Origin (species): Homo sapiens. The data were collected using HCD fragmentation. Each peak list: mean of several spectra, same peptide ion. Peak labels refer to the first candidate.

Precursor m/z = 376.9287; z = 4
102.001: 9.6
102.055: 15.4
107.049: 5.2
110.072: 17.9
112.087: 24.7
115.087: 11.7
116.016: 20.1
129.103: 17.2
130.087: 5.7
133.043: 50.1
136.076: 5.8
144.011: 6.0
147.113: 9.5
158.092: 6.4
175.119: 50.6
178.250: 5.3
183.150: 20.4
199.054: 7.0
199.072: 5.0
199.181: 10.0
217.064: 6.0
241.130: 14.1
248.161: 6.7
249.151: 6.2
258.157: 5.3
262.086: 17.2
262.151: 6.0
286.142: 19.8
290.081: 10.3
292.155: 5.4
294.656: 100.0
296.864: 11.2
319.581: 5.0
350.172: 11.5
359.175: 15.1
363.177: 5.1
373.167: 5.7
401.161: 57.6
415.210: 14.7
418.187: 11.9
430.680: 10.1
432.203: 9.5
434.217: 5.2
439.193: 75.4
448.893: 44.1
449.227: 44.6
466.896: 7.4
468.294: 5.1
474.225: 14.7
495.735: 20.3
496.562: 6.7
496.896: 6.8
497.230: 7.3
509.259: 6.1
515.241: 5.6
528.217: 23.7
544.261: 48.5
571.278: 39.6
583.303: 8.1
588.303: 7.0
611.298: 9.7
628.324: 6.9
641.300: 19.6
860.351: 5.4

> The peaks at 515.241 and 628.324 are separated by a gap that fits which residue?
Difference 113.083, in line with leucine or isoleucine (L/I) (residue mass 113.084).

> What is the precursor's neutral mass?
1503.686 Da, the result of (m/z minus 1.00728) times 4.

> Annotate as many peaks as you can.
mz,ion
175.119,y1
588.303,y4
294.656,y4++
359.175,y5++
439.193,y6++
495.735,y7++
544.261,y8++
363.177,y8+++
415.210,y9+++
448.893,y10+++
262.086,b2
418.187,b3
515.241,b4
628.324,b5
158.092,y1-NH3
474.225,y3-NH3
571.278,y4-NH3
286.142,y4-NH3++
350.172,y5-H2O++
860.351,y6-NH3
430.680,y6-NH3++
401.161,b3-NH3
497.230,b4-H2O
611.298,b5-NH3
133.043,a1
258.157,internal TR
290.081,internal C(cam)E
468.294,internal TRPI
102.055,imm E
112.087,imm R-NH3
449.227,y10+++ M+1

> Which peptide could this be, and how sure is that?
C(cam)TRPIC(cam)EPC(cam)RR (confidence 0.99)

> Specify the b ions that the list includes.
b2, b3, b4 and b5.

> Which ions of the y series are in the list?
y1, y4, y5, y6, y7, y8, y9 and y10.